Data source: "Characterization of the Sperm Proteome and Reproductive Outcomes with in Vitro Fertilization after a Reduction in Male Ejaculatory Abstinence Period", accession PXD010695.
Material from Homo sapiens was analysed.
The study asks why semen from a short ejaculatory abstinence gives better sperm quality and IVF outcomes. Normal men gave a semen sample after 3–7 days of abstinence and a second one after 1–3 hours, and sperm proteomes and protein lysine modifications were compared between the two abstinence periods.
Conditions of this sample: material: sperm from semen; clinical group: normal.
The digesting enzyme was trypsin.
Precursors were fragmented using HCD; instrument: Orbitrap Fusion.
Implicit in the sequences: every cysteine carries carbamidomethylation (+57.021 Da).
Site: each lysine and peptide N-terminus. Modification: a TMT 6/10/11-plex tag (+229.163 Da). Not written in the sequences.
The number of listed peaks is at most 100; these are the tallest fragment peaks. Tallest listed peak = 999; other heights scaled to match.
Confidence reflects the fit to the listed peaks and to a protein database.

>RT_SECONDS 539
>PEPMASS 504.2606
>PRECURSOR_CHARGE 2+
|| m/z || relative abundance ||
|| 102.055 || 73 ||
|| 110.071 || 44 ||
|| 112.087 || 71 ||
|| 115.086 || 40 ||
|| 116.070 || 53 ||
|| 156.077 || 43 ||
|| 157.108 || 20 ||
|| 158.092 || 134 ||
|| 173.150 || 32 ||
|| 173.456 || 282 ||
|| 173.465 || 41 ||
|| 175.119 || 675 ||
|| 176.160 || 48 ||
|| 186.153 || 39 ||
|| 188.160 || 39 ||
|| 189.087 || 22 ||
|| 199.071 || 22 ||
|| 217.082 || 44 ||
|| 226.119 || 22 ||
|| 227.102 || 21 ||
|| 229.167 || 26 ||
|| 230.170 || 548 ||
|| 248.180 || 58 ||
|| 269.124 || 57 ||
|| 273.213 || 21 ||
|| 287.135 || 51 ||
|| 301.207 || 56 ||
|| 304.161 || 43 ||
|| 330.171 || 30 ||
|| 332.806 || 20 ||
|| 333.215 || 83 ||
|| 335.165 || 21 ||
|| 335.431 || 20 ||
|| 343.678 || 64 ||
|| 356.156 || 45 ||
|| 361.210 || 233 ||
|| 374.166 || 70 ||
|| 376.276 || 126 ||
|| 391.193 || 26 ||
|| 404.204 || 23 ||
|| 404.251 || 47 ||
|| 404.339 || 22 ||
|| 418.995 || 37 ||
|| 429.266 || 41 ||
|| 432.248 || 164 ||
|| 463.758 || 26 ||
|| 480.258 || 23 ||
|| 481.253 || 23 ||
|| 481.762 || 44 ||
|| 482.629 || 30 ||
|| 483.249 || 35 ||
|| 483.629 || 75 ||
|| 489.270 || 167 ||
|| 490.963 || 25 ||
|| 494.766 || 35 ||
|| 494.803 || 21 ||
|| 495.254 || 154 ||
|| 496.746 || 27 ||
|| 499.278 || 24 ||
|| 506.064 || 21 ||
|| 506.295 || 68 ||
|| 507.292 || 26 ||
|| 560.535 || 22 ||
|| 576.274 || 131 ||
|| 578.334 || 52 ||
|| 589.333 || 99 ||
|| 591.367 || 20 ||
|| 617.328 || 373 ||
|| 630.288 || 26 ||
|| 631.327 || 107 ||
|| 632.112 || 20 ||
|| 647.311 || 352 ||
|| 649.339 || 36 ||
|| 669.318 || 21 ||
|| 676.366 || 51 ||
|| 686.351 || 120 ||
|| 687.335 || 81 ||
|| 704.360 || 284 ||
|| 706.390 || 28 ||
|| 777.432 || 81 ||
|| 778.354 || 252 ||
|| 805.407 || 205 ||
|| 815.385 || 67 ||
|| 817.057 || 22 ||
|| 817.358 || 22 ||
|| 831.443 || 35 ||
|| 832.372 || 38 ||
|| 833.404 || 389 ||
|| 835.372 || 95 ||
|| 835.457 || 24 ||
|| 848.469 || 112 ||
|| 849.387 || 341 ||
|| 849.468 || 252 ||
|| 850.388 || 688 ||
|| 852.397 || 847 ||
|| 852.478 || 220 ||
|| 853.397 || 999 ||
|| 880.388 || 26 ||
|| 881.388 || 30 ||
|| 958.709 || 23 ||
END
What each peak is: y1 at 175.119, y2 at 304.161, y3 at 391.193, y5 at 576.274, y6 at 647.311, b1 at 361.210, b2 at 432.248, b3 at 489.270, b4 at 617.328, b5 at 704.360, b6 at 833.404, y1-H2O at 157.108, y1-NH3 at 158.092, y2-NH3 at 287.135, y3-NH3 at 374.166, y6-NH3 at 630.288, b5-H2O at 686.351, b5-NH3 at 687.335, b6-H2O at 815.385, a1 at 333.215, a2 at 404.251, a4 at 589.333, a5 at 676.366, a6 at 805.407, precursor-H2O++ at 495.254, Imm-E at 102.055, Imm-R-NH3 at 112.087, intact tag at 230.170
Shortlist:
1) MAGQSER (confidence 0.99)
Mods: only the fixed ones
Elemental formula: C37[13C]4H71N12[15N]O14S
Calculated monoisotopic mass: 1006.5069 Da
Explained intensity: 43%
Protein match: Testis-specific expressed protein 55 (TEX55, Q96M34)
Residues: 182-188
Taxon: Homo sapiens
Observed mass: 1006.507 Da